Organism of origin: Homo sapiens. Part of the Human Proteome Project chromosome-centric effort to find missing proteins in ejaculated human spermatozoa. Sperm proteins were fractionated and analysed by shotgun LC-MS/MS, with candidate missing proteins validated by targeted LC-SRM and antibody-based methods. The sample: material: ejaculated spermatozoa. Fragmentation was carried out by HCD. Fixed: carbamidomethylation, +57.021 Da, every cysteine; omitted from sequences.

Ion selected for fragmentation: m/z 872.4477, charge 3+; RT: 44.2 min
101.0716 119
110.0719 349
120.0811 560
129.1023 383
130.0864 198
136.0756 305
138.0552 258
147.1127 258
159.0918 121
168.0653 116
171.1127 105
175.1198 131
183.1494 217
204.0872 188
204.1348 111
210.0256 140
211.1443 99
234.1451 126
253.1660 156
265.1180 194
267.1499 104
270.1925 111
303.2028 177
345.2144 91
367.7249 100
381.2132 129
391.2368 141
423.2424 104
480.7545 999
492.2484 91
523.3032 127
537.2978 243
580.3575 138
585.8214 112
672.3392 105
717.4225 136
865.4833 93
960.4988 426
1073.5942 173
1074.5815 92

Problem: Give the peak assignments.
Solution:
147.1127 → y1 +K
234.1451 → y2 +S
381.2132 → y3 +F
672.3392 → y5 +YQ
270.1925 → b2 +IR
580.3575 → b6
717.4225 → b7 +H
423.2424 → b8^2+ +Q
960.4988 → b9 +D
480.7545 → b9^2+
1073.5942 → b10 +L
537.2978 → b10^2+
585.8214 → b11^2+ +P
129.1023 → y1-H2O
130.0864 → y1-NH3
492.2484 → y4-NH3
253.1660 → b2-NH3
175.1198 → b3-H2O^2+
171.1127 → int LG
183.1494 → int LP-CO
211.1443 → int LP
101.0716 → immonium Q
110.0719 → immonium H
120.0811 → immonium F
136.0756 → immonium Y

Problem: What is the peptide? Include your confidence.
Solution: IRPGGVHQDLPLGLM(+15.99)DDIYQFSK - 0.99

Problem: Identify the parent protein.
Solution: NADH dehydrogenase [ubiquinone] iron-sulfur protein 2, mitochondrial (NDUFS2, O75306), residues 227 to 249.

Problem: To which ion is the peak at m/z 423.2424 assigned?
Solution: m/z 423.2424 = b8^2+; the first 8 residues (IRPGGVHQ), charge 2+.

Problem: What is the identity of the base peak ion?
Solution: It is b9^2+ at m/z 480.7545: the first 9 residues (IRPGGVHQD), charge 2+.

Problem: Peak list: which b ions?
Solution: b2, b6, b7, b8, b9, b10 and b11.